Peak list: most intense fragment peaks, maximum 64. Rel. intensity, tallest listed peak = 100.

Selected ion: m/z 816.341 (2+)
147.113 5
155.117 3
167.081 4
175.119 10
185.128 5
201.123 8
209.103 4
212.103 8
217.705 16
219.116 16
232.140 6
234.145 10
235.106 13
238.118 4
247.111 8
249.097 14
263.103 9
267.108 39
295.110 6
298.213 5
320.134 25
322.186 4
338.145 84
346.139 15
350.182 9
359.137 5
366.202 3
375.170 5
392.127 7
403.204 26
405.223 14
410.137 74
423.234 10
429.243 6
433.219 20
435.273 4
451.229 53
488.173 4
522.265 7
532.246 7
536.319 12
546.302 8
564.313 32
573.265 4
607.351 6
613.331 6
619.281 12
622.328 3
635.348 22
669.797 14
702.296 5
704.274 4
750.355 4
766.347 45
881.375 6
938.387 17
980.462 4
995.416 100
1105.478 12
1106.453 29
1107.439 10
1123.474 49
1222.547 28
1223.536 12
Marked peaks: y1 at 175.119, y2 at 232.140, y4 at 403.204, y5 at 532.246, y6 at 619.281, y7 at 766.347, y8 at 881.375, y9 at 938.387, y10 at 995.416, y11 at 1123.474, y12 at 1222.547, b2 at 263.103, b3 at 410.137, y11-NH3 at 1106.453, b3-CH4SO at 346.139, b3-H2O at 392.127, b5-CH4SO at 573.265, a2 at 235.106, M(ox)V-CO internal at 219.116, M(ox)V internal at 247.111, FM(ox) internal at 295.110, M(ox)VQ internal at 375.170
Possible peptides:
- DFM(ox)VQGGDFSEGNGR - 99%
Elemental formula: C67H98N20O26S
Calculated monoisotopic mass: 1630.6682 Da
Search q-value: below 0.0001
From protein: Peptidyl-prolyl cis-trans isomerase G (PPIG, Q13427)
Observed mass: 1630.667 Da
Stretches of unproven order: D1-F2, G12-N13

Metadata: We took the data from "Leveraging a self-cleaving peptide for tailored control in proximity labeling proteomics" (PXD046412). The sample was obtained from Homo sapiens. Experimental condition: material: cells; extract: streptavidin pull-down of biotinylated proteins. Protease used: trypsin. Source instrument: Q Exactive HF. Fragments with a clear isotope pattern were recalculated as singly charged ions.